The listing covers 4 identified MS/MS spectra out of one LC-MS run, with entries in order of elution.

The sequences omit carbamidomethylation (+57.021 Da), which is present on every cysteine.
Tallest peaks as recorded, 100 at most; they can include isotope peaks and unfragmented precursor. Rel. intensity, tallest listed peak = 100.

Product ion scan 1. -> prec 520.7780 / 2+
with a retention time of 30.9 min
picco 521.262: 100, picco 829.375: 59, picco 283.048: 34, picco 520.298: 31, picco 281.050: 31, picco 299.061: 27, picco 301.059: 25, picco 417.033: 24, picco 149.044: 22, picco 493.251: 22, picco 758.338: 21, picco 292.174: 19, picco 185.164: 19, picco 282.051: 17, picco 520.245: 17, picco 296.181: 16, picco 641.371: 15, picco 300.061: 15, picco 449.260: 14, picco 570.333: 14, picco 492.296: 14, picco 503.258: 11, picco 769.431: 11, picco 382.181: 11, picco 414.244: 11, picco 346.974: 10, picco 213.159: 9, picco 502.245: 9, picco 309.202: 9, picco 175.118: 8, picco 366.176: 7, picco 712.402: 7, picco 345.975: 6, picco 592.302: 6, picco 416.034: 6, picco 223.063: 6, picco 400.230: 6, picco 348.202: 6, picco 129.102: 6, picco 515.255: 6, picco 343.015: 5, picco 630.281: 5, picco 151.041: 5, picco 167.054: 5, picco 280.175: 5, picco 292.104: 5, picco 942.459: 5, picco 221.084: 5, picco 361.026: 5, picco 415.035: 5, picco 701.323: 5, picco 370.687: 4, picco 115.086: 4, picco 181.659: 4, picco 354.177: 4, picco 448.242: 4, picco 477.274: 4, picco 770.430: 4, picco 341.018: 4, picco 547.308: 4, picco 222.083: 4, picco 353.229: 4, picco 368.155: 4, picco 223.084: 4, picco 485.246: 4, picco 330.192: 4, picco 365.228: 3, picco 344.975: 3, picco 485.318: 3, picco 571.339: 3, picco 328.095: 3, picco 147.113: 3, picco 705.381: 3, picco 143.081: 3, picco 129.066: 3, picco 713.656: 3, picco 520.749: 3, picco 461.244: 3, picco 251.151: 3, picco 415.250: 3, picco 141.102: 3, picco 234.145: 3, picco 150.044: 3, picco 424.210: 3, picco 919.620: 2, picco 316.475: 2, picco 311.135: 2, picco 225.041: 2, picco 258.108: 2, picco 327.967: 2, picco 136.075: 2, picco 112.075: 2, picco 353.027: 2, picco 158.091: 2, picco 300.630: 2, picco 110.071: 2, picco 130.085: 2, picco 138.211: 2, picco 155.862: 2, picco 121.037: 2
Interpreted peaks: y1 +R (175.118), y4 +PAA (414.244), y6 +GV (570.333), y7 +A (641.371), y8 +A (712.402), y9 +G (769.431), b2 +AA (143.081), y1-NH3 (158.091), b4-H2O (311.135), a2 (115.086), y4 iso1 (415.250), y6 iso1 (571.339), y9 iso1 (770.430)
First choice: AAEGAAGVPAAR
Match probability: 0.90
Intensity explained: 10%
Taxon: Mycobacterium tuberculosis
Looks chimeric with: VLAGADDQPR [z=2] - b2 (213.159), y3 (400.230), y4 (515.255), y5 (630.281), y7 (758.338), y8 (829.375), y9 (942.459)

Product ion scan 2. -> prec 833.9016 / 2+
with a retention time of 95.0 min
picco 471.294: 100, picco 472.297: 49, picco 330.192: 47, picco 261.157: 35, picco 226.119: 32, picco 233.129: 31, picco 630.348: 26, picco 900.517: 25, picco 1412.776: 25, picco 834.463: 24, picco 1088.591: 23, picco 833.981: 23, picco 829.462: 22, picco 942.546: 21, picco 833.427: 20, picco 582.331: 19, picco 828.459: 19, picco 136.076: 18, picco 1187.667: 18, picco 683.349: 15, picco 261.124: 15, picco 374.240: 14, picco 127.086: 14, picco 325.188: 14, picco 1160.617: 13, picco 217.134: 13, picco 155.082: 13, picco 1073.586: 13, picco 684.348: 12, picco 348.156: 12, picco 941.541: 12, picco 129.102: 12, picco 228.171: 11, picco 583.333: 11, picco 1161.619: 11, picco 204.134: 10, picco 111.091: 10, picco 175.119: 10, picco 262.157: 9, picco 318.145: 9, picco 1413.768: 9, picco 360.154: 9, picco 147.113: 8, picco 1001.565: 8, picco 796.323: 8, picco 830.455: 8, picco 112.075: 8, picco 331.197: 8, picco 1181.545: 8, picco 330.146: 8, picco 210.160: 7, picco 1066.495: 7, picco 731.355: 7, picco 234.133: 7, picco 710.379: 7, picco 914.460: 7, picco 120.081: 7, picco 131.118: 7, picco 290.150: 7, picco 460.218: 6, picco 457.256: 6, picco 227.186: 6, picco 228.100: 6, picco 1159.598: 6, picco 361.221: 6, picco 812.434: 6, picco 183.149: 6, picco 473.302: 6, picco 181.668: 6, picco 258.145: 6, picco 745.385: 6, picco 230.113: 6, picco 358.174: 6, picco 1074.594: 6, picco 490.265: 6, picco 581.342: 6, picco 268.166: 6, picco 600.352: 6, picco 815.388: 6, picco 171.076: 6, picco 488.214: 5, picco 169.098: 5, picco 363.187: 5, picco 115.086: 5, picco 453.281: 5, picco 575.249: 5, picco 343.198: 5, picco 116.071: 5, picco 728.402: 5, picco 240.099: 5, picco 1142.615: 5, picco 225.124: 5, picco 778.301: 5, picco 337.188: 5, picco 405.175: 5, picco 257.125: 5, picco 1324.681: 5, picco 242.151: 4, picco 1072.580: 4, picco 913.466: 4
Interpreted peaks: y1 +K (147.113), y3 +SE (363.187), y6 +PVA (630.348), y7 +D (745.385), y10 +GYT (1066.495), y11 +D (1181.545), b2 +LQ (242.151), y1-H2O (129.102), y2-H2O (258.145), b2-NH3 (225.124), immonium F (120.081), immonium Y (136.076)
First choice: LQPFDGYTDPVASEK
Match probability: 0.90
Intensity explained: 9%
Taxon: Mycobacterium tuberculosis
Looks chimeric with: STGPYSMITQQPLGGK [z=2] - y2 (204.134), y3 (261.157), y4 (374.240), y5 (471.294), y8 (828.459), y9 (941.541), y10 (1072.580)

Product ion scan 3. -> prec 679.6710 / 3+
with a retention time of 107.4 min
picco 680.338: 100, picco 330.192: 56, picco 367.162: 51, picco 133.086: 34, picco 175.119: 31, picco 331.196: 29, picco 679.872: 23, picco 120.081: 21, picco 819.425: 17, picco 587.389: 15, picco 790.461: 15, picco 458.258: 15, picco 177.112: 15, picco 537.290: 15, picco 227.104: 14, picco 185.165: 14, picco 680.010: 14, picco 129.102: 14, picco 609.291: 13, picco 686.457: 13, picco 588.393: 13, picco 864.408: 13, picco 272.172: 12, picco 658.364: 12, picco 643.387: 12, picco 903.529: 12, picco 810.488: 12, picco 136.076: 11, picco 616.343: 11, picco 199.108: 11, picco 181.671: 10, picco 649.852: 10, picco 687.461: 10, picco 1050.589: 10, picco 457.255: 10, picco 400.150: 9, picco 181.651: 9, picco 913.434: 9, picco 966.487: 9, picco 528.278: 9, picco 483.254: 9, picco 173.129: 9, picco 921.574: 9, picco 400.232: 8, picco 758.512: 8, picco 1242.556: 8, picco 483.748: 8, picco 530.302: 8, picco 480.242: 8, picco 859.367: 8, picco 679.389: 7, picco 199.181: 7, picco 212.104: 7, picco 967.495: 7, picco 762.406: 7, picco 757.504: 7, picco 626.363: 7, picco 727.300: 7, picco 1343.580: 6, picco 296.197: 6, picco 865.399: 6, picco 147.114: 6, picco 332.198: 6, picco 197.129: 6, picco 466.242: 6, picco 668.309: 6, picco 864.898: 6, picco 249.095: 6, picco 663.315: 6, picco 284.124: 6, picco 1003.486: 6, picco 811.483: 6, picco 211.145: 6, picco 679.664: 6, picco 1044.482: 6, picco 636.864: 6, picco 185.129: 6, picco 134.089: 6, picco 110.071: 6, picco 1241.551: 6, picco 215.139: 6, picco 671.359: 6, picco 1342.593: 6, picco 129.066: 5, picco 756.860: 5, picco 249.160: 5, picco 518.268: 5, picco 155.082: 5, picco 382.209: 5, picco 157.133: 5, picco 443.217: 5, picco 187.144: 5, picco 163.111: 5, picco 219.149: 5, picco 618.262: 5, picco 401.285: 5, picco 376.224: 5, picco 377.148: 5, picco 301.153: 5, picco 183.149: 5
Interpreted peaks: y1 +R (175.119), y2 +P (272.172), y3 +Q (400.232), y4 +H (537.290), y6 +PQ (762.406), y7 +G (819.425), y8 +F (966.487), y8^2 (483.748), y10 +CD (1241.551), y11 +T (1342.593), y13^2 +GL (756.860), y16^2 +GGT (864.408), a2 (185.165), internal PGG (212.104), internal PGGTGL (483.254), immonium H (110.071), immonium F (120.081), y8 iso1 (967.495), y10 iso1 (1242.556)
First choice: VLPGGTGLTCDFGPQHQPR
Match probability: 0.99
Intensity explained: 19%
Taxon: Mycobacterium tuberculosis

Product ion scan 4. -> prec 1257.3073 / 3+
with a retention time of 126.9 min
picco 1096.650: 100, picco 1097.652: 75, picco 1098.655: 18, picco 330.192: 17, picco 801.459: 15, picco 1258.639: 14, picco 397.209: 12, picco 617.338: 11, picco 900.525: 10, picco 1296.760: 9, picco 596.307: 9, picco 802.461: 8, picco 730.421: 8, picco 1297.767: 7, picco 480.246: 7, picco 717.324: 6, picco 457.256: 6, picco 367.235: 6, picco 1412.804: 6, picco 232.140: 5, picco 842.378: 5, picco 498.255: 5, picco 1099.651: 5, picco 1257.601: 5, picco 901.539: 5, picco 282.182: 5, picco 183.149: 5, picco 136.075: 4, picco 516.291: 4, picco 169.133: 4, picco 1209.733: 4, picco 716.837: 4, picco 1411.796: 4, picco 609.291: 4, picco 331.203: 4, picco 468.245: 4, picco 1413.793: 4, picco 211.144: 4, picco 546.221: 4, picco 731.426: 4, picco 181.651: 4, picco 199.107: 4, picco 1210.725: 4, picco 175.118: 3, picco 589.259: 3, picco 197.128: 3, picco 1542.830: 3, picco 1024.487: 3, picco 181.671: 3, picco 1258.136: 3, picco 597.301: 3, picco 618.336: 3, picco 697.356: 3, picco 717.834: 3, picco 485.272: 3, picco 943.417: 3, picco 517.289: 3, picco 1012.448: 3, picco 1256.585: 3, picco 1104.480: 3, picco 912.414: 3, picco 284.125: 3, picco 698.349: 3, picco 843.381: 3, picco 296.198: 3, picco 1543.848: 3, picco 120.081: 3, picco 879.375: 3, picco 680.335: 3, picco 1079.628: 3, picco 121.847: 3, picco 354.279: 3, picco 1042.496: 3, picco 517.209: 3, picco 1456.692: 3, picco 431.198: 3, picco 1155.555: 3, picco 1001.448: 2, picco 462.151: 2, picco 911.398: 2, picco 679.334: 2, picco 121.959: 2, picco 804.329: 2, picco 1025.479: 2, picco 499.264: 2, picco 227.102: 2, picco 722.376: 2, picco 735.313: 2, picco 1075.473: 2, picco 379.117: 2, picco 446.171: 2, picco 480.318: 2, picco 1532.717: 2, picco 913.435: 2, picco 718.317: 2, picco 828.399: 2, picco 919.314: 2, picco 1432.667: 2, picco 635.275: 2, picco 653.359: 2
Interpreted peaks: y1 +R (175.118), y2 +G (232.140), y5 +GQV (516.291), y6 +T (617.338), y7 +I (730.421), y8 +A (801.459), y9 +V (900.525), y11 +PV (1096.650), y12 +I (1209.733), y13 +S (1296.760), y14 +D (1411.796), y15 +M (1542.830), b7 (735.313), b9 +SG (879.375), b12 +PGA (1104.480), b15 +TNL (1432.667), y5-NH3 (499.264), y11-NH3 (1079.628), b8-H2O (804.329), internal PV-CO (169.133), internal PL-CO (183.149), internal PV (197.128), internal TP (199.107), internal PL (211.144), internal PLA (282.182), internal PVV (296.198), internal PVVA (367.235), internal PLAD (397.209), internal DAQM (446.171), internal PLADA (468.245), internal PVVAI (480.318), internal PLADAQ (596.307), y6 iso1 (618.336), y7 iso1 (731.426), y8 iso1 (802.461), y11 iso1 (1097.652), y11 iso2 (1098.655), y11 iso3 (1099.651), y13 iso1 (1297.767), y14 iso1 (1412.804)
First choice: VGVCM(+15.99)ATSGPGATNLVTPLADAQMDSIPVVAITGQVGR
Match probability: 0.90
Intensity explained: 64%
Taxon: Mycobacterium tuberculosis

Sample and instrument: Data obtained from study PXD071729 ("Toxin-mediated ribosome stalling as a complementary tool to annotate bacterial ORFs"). Taxonomy: Mycobacterium tuberculosis H37Rv. Proteolysis was carried out with trypsin. Acquired on Orbitrap Eclipse.